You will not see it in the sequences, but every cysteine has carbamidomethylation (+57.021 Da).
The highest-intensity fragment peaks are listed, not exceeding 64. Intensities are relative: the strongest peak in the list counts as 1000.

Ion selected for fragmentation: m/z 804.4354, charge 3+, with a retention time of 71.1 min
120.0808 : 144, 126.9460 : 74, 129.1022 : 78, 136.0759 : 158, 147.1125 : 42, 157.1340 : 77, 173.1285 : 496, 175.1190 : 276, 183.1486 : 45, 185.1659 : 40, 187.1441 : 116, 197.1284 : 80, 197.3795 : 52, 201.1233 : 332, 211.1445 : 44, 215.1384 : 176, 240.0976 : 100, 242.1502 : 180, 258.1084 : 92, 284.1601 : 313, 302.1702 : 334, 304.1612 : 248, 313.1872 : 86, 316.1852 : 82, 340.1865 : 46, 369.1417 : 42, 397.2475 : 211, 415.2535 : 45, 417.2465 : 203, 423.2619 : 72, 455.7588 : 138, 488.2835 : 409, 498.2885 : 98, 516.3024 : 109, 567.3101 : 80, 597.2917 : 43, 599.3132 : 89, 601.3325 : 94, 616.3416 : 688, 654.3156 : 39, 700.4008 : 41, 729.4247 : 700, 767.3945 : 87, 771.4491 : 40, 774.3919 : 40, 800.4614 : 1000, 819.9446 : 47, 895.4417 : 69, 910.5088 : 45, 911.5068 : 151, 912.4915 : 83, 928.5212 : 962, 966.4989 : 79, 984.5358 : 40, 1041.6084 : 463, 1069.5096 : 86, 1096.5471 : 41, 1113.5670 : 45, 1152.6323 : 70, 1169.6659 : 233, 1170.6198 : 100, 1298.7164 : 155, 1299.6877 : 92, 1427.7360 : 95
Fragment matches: 800.4614 = y7 | 928.5212 = y8 | 729.4247 = y6 | 616.3416 = y5 | 173.1285 = a2 | 1041.6084 = y9 | 488.2835 = y4 | 302.1702 = b3 | 201.1233 = b2 | 284.1601 = b3-H2O | 175.1190 = y1 | 304.1612 = y2 | 1169.6659 = y10 | 397.2475 = b4-H2O | 417.2465 = y3 | 242.1502 = QL internal | 215.1384 = IT internal | 1298.7164 = y11 | 455.7588 = y8-H2O 2+ | 187.1441 = IT-CO internal | 516.3024 = b5 | 240.0976 = EQ-H2O internal | 498.2885 = b5-H2O | 1427.7360 = y12 | 258.1084 = EQ internal | 599.3132 = y5-NH3 | 313.1872 = LQA internal | 316.1852 = TLT internal | 197.1284 = IT-H2O internal | 1152.6323 = y10-NH3 | 340.1865 = PLE internal | 183.1486 = PL-CO internal | 910.5088 = y8-H2O | 1113.5670 = b11 | 415.2535 = b4 | 211.1445 = PL internal | 597.2917 = PLEEQ internal | 1096.5471 = b11-NH3 | 774.3919 = b8 | 984.5358 = b10
Candidates:
1) SITLTSNGPLEEQLQAIQALER (90%)
Elemental formula: C103H175N29O37 | Precursor mass error: +5.8 ppm | Share of listed intensity explained: 83% | Cleavages seen: 17 of 21

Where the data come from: Proteolysis: trypsin. The fragments were produced by HCD.